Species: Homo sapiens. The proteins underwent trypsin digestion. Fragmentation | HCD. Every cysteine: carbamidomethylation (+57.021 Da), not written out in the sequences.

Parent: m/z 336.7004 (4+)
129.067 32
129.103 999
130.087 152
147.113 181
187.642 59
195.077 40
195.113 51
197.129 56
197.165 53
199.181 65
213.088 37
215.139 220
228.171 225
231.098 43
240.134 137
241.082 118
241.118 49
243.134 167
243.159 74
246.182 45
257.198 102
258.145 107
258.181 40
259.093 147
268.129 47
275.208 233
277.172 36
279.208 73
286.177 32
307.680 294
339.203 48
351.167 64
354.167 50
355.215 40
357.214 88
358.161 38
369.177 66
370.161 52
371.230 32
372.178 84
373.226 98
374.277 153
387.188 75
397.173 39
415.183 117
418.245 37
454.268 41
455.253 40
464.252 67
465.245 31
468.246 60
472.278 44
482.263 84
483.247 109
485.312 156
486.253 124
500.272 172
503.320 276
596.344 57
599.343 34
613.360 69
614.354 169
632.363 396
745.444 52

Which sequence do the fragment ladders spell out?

At charge 4+, a precursor m/z of 336.7004 gives a neutral mass of 1342.772 Da.

y series, reading in from the C-terminus, initial value water plus a proton (19.018):
y1 147.113: +128.095 = K
y2 275.208: +128.095 = K
y3 374.277: +99.069 = V
y4 503.320: +129.043 = E
y5 632.363: +129.043 = E
y6 745.444: +113.081 = L/I
Final y -> MH+: 598.34 = an unresolved gap

b ladder (N-terminus first), start = proton (1.007):
b2 228.171: +227.164 = maybe K + V; order not shown
b3 357.214: +129.043 = tentatively E
b4 486.253: +129.039 = E
b5 599.343: +113.090 = L/I

From these steps alone: [227.164 Da][129.043 Da]ELLEEVKK. Read L as L or I.

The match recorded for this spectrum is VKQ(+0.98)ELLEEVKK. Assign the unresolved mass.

- VK: calculated 227.163, observed 227.164
- Q(+0.98): calculated 129.043, observed 129.043
Peptide mass: 1342.771 Da (calculated).

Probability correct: 99%
Fragment matches: y1-H2O+ 129.103; y5+ 632.363; y5-H2O++ 307.680; y4+ 503.320; y2+ 275.208; b2+ 228.171; internal-EL-CO 215.139; y1+ 147.113; internal-KQ(+0.98)EL 500.272; y5-H2O+ 614.354; internal-EL 243.134; y4-H2O+ 485.312; y3+ 374.277; y1-NH3+ 130.087; internal-Q(+0.98)E 259.093; b4+ 486.253; internal-Q(+0.98)E-H2O 241.082; internal-KQ(+0.98) 258.145; y2-H2O+ 257.198; y6++ 373.226; b3+ 357.214; internal-Q(+0.98)EL 372.178; internal-KQ(+0.98)E 387.188; y4-H2O++ 243.159; internal-KQ(+0.98)E-H2O 369.177; b4-H2O+ 468.246; y3++ 187.642; y6+ 745.444; internal-Q(+0.98)EL-H2O 354.167; b3-H2O+ 339.203; internal-Q(+0.98)E-CO 231.098; y2-NH3+ 258.181; internal-EEV 358.161; b5+ 599.343